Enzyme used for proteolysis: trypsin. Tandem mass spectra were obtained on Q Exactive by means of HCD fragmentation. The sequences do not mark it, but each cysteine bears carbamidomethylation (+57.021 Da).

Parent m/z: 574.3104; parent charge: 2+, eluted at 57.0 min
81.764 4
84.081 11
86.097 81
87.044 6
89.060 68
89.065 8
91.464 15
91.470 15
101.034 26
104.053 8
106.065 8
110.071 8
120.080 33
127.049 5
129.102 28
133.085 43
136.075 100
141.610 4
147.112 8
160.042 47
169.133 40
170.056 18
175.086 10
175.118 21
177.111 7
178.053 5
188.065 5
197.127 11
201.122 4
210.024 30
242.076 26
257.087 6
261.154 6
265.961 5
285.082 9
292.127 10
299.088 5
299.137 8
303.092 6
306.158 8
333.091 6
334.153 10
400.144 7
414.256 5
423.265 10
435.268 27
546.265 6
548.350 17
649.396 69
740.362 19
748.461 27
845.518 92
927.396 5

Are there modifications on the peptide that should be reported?
Yes. To report: carbamylation on the N-terminus.

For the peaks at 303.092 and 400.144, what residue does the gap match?
The gap comes to 97.052. The residue that fits is proline (P), residue mass 97.053.

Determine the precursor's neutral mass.
M = (m/z − 1.00728) × 2 = 1146.606 Da.

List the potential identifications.
* [Carbamyl]-GSDPVTIFLR, 85%
* something else, 15%

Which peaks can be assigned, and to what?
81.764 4 ?
84.081 11 ?
86.097 81 imm(L/I)
87.044 6 ?
89.060 68 ?
89.065 8 ?
91.464 15 ?
91.470 15 ?
101.034 26 b1
104.053 8 ?
106.065 8 ?
110.071 8 ?
120.080 33 imm(F)
127.049 5 ?
129.102 28 ?
133.085 43 ?
136.075 100 ?
141.610 4 ?
147.112 8 ?
160.042 47 ?
169.133 40 int PV-CO
170.056 18 b2-H2O
175.086 10 ?
175.118 21 y1
177.111 7 ?
178.053 5 ?
188.065 5 b2
197.127 11 int PV
201.122 4 int VT
210.024 30 ?
242.076 26 ?
257.087 6 ?
261.154 6 ?
265.961 5 ?
285.082 9 b3-H2O
292.127 10 ?
299.088 5 ?
299.137 8 ?
303.092 6 b3
306.158 8 ?
333.091 6 ?
334.153 10 ?
400.144 7 b4
414.256 5 y7-H2O++
423.265 10 y7++
435.268 27 y3
546.265 6 ?
548.350 17 y4
649.396 69 y5
740.362 19 ?
748.461 27 y6
845.518 92 y7
927.396 5 ?

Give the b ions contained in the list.
b1, b2, b3 and b4.

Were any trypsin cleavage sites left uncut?
None.

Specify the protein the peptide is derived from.
V-set and immunoglobulin domain-containing protein 4 (VSIG4, Q9Y279), residues 61 to 70.